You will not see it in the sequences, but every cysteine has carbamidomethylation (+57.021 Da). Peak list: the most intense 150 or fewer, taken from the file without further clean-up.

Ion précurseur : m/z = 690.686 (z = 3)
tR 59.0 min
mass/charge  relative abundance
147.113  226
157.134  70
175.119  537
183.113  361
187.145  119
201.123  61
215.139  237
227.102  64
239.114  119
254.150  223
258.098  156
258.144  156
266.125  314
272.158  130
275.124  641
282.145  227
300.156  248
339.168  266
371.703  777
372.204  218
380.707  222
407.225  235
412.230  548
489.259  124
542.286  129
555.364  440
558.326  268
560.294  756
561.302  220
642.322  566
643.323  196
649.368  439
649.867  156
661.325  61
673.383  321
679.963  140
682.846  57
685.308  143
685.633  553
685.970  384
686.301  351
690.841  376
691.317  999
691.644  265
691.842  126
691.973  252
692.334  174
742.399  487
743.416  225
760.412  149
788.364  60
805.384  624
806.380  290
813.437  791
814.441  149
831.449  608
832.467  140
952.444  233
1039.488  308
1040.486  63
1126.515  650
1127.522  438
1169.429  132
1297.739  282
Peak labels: y1 +K 147.11 | y3 +HQ 412.23 | y5 +TE 642.32 | y6 +Y 805.38 | y7 +F 952.44 | y8 +S 1039.49 | y9 +S 1126.52 | b2 +HH 275.12 | b4 +TI 489.26 | b5 +A 560.29 | b6 +L 673.38 | b7 +S 760.41 | b7²⁺ 380.71 | b8 +A 831.45 | y2-NH3 258.14 | y6-NH3 788.36 | b5-H2O 542.29 | b7-H2O 742.40 | b7-H2O²⁺ 371.70 | b8-H2O 813.44 | b8-H2O²⁺ 407.23 | int. LS-H2O 183.11 | int. TI-CO 187.15 | int. LS 201.12 | int. TI 215.14 | int. HT 239.11 | int. ALS-H2O 254.15 | int. HQ 266.13 | int. ALS 272.16 | b7-H2O²⁺ 13C 372.20 | b5 13C 561.30 | y5 13C 643.32 | b8-H2O 13C 814.44 | y8 13C 1040.49 | y9 13C 1127.52
Candidate: HHTIALSAISSFYTEHQK
Conf.: 0.99
PTMs: none
Molecular formula: C93H140N26O28
Calculated monoisotopic mass: 2069.0330 Da
Share of listed intensity explained: 59%
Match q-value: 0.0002
Observed mass: 2069.036 Da

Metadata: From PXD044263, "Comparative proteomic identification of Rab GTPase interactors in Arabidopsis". Source organism: Arabidopsis thaliana. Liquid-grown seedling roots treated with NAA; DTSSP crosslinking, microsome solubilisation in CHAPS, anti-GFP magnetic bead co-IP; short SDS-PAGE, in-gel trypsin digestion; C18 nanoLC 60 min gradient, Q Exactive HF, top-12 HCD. Conditions of this sample: strain: Col-0; material: roots; treatment: naphthyl acetic acid; dose: 5 µM; time: 3 days after treatment (17 days growth); medium: 0.3x Murashige and Skoog, 1% sucrose, liquid; extract: anti-GFP co-immunoprecipitation of crosslinked microsomes. Proteolysis was carried out with trypsin.